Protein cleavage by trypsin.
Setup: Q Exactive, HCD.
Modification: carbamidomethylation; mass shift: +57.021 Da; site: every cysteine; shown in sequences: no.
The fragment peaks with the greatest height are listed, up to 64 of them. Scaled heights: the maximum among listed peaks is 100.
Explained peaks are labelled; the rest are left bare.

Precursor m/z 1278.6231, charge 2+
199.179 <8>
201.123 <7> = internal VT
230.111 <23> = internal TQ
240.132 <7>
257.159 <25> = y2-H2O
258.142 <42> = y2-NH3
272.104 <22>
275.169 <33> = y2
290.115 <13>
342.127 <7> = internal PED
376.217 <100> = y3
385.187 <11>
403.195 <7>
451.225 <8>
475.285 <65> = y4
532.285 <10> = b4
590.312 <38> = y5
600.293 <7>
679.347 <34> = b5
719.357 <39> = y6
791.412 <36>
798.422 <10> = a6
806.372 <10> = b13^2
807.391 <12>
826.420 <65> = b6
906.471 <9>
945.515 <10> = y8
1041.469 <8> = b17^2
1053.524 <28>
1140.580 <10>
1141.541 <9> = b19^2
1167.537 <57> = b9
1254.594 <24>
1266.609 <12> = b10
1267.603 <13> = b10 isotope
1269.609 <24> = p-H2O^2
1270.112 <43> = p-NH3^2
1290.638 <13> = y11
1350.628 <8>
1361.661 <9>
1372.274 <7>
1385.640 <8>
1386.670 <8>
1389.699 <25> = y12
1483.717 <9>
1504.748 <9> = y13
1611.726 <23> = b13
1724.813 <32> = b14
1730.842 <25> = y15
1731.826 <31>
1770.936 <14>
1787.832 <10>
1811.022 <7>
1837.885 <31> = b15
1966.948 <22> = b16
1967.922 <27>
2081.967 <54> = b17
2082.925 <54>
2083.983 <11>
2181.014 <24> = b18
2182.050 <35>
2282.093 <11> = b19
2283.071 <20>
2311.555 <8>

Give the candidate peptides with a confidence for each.
FRVEFFPEDVSEELIEDVTQK
Posterior probability: 99%
Other contenders: -

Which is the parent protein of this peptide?
FERM domain-containing protein (TRIADDRAFT_25177, B3RY21, Trichoplax adhaerens), residues 76 to 96.